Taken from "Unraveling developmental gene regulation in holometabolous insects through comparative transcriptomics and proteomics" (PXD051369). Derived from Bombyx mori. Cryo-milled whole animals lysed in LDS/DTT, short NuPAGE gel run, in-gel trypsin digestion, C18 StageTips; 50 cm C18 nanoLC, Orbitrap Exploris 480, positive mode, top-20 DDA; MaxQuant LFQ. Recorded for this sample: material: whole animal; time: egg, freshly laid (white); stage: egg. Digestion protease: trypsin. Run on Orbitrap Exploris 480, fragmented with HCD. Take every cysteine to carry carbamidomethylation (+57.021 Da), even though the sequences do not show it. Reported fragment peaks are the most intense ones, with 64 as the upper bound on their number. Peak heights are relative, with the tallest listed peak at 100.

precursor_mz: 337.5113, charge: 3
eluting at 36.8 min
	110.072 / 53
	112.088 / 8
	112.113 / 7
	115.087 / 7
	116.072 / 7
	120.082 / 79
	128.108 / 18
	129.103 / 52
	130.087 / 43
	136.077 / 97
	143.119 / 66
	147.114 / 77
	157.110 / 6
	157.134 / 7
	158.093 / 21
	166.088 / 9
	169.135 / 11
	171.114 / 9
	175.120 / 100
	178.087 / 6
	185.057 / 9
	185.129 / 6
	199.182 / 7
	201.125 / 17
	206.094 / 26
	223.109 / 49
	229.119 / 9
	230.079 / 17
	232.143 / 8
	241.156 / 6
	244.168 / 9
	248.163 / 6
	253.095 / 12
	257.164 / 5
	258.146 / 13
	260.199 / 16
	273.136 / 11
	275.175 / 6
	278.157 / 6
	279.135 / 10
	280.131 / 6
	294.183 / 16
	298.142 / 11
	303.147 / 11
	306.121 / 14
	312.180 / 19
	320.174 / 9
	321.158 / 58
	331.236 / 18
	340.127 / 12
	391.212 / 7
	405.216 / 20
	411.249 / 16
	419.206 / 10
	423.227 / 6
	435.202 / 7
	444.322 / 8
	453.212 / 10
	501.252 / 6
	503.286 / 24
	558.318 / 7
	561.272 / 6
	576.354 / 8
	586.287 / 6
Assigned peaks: {"110.072": "immonium H", "112.088": "immonium R-NH3", "120.082": "immonium F", "157.110": "y1-H2O", "158.093": "y1-NH3", "175.120": "y1", "253.095": "b2", "312.180": "y2", "340.127": "b3", "411.249": "y3", "435.202": "b4-H2O", "453.212": "b4", "558.318": "y4"}
Top hit: HDSLFVHR
Posterior probability: 99%
Not ruled out: none
Modifications: none
Chemical formula: C45H67N15O12
Error: +2.7 ppm
Backbone bonds with an ion: 6 of 7
Protein: NADH-ubiquinone reductase (733123, Q1HPR5)
Position in protein: 28-35
Taxon: Bombyx mori
Specificity: one end was not made by the enzyme
Order taken from the database: H1-D2